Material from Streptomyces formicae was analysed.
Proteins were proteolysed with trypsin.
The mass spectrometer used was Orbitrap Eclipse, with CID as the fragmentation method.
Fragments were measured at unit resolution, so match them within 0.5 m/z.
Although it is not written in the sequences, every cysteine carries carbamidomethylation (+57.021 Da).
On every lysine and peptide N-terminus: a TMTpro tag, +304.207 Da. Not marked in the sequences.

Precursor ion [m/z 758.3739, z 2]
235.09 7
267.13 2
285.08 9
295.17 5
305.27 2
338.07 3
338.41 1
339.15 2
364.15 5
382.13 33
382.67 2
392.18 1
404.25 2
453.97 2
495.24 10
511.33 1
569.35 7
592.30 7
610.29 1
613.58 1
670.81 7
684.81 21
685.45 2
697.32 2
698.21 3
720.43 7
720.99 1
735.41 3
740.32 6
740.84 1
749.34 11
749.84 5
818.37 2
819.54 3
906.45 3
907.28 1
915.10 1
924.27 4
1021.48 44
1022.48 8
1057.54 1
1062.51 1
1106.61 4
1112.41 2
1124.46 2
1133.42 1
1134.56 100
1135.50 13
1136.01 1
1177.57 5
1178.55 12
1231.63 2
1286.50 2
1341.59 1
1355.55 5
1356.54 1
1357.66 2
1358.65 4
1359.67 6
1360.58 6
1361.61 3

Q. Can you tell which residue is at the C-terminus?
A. Glutamate, E.

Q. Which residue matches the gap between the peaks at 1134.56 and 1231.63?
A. Subtraction gives 97.07, which matches the residue mass of proline (P) (97.05).

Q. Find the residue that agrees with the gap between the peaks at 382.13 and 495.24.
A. The residue mass of leucine or isoleucine (L/I) is 113.08, which matches the gap of 113.11.

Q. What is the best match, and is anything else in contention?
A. SAEQWDLPHE
Est. probability: 0.99

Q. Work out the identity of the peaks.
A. y2-H2O at 267.13 | y2 at 285.08 | y3 at 382.13 | y4 at 495.24 | b9^2 at 684.81 | b4 at 720.43 | precursor-H2O^2 at 749.34 | y7 at 924.27 | b6 at 1021.48 | b6 iso1 at 1022.48 | b7 at 1134.56 | b7 iso1 at 1135.50 | b8 at 1231.63

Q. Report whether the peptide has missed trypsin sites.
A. Count: 0.

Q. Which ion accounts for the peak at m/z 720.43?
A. That peak, m/z 720.43, is b4: the first 4 residues (SAEQ), charge 1+.

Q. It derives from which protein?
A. Monomeric sarcosine oxidase (soxA, A0A291Q364), residues 107 to 116.

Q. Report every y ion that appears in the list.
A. y2, y3, y4 and y7.